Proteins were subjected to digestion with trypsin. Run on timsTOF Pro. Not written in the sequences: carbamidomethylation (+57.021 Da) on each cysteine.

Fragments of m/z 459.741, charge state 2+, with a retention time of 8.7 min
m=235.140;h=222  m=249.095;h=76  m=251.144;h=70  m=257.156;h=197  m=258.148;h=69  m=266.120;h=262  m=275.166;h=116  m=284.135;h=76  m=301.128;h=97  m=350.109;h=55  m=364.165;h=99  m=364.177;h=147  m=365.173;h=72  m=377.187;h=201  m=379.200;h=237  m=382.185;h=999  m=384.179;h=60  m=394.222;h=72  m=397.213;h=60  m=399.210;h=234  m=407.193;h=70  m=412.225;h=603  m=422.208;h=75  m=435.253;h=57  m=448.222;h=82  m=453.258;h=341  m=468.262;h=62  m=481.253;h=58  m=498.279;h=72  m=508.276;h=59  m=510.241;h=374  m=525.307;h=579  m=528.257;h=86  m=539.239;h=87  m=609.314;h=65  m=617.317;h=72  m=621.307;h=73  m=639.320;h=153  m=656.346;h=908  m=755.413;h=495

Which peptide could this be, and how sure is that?
1. YVMLHQK	0.99

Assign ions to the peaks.
275.17: y2+; 412.23: y3+; 525.31: y4+; 656.35: y5+; 755.41: y6+; 257.16: y2-H2O+; 508.28: y4-NH3+; 639.32: y5-NH3+; 235.14: a2+; 251.14: int. LH; 266.12: int. HQ; 382.19: int. MLH; 481.25: int. VMLH; 510.24: int. MLHQ

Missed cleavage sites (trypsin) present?
None were missed.

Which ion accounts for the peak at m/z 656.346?
m/z 656.346, ion y5+, the last 5 residues (MLHQK), charge 1+.